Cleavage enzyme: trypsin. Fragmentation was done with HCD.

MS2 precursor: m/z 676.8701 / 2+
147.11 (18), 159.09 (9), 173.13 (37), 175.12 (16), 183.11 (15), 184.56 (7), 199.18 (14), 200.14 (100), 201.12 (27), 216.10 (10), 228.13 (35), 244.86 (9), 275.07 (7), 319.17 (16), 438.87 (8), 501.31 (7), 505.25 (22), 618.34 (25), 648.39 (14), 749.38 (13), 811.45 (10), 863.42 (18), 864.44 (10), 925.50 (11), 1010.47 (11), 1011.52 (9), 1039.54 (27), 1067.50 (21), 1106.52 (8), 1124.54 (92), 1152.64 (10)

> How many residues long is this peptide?
A total of 11 residues.

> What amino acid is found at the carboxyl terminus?
Arginine, R.

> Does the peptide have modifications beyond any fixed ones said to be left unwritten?
No, none to report.

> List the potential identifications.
{"SLINNYFNIVR": "99%"}

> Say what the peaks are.
173.13 (a(2)), 175.12 (y(1)), 183.11 (b(2)-H2O), 201.12 (b(2)), 501.31 (y(4)), 648.39 (y(5)), 811.45 (y(6)), 925.50 (y(7)), 1039.54 (y(8)), 1152.64 (y(9))
Looks chimeric with: NLGGFNMLWSGR (2+), giving 228.13 (b(2)), 319.17 (y(3)), 505.25 (y(4)), 618.34 (y(5)), 749.38 (y(6)), 863.42 (y(7)), 1124.54 (y(10))